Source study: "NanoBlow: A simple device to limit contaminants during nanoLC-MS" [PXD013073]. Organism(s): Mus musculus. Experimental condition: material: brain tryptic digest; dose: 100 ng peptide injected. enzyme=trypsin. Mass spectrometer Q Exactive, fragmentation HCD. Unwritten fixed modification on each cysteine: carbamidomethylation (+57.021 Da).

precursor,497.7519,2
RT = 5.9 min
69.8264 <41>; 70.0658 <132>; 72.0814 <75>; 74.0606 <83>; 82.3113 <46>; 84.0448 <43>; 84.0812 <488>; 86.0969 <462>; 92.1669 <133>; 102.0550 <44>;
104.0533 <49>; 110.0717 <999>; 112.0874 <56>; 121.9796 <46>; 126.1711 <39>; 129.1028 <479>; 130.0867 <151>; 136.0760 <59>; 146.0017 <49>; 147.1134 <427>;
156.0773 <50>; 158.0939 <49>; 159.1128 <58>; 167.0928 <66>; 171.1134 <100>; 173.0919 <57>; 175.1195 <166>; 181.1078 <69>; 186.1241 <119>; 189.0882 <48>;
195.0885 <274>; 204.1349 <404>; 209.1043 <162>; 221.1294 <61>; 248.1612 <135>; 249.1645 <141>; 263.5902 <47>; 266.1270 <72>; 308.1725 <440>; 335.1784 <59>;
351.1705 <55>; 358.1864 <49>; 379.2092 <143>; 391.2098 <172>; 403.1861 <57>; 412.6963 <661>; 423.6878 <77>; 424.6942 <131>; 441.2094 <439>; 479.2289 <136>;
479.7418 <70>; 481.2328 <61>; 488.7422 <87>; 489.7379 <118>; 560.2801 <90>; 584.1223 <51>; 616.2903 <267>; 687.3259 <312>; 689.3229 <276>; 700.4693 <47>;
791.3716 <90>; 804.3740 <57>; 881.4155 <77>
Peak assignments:
84.0812: immonium K-NH3
86.0969: immonium L/I
104.0533: immonium M
110.0717: immonium H
129.1028: y1-H2O
130.0867: y1-NH3
147.1134: y1
167.0928: int(GH-CO)
171.1134: b2
181.1078: int(HA-CO)
186.1241: y2-H2O
195.0885: int(GH)
204.1349: y2
209.1043: int(HA)
266.1270: int(GHA)
308.1725: b3
335.1784: y3
379.2092: b4
403.1861: int(GHAH)
412.6963: y8(2+)
424.6942: b9(2+)
441.2094: y9(2+)
479.2289: y5
488.7422: parent-H2O(2+)
616.2903: y6
687.3259: y7
791.3716: b8
881.4155: y9
Leading candidate: IGHAHSGMGK (85%); else LGHAHAGM[Oxidation]GK (5%)
Mods: none | Chemical formula: C41H67N15O12S | Share of listed intensity explained: 72% | Cleavages seen: 8 of 9 | Observed mass: 993.489 Da | Order taken from the database: S6-G7